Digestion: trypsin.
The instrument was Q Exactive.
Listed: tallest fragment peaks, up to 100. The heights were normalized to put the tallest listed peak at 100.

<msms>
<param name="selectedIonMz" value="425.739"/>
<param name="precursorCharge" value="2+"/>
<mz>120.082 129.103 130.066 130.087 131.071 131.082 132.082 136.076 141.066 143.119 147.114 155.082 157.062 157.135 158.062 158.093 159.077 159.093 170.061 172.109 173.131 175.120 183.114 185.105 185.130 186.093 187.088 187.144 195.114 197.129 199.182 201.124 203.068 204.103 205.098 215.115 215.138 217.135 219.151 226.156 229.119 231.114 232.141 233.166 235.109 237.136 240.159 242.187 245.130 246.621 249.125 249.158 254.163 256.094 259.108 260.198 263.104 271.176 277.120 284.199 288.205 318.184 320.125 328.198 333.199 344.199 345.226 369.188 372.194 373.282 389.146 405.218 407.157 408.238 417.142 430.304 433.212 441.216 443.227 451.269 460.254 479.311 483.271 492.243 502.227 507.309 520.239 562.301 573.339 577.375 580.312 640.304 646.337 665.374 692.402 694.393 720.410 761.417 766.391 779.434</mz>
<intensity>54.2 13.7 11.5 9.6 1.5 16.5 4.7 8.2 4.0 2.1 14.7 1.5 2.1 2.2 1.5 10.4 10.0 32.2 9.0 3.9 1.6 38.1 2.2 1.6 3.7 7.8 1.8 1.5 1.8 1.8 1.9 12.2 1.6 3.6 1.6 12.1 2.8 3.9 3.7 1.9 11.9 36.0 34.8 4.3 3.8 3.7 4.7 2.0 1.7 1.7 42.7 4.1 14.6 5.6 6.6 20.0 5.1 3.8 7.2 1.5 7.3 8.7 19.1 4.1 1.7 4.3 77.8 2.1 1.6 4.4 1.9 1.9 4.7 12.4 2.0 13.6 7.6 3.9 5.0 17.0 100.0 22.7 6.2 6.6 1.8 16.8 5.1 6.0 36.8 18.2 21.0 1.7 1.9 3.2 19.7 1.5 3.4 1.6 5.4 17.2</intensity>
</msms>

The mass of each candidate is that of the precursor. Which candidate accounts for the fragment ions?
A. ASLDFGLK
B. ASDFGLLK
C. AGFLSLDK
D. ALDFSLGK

B (ASDFGLLK). The counts of b and y ions that match are 5 for A, 8 for B, 2 for C and 3 for D.

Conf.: 99%
Ion assignments:
120.082  Imm-F
260.198  y2
692.402  y6
320.125  DFG internal
577.375  y5
779.434  y7
131.082  a2
147.114  y1
129.103  y1-18
430.304  y4
159.077  b2
130.087  y1-17
318.184  FGL internal
433.212  DFGL internal
256.094  b3-18
407.157  SDFG internal
373.282  y3
141.066  b2-18
242.187  y2-18
761.417  y7-18
284.199  GLL internal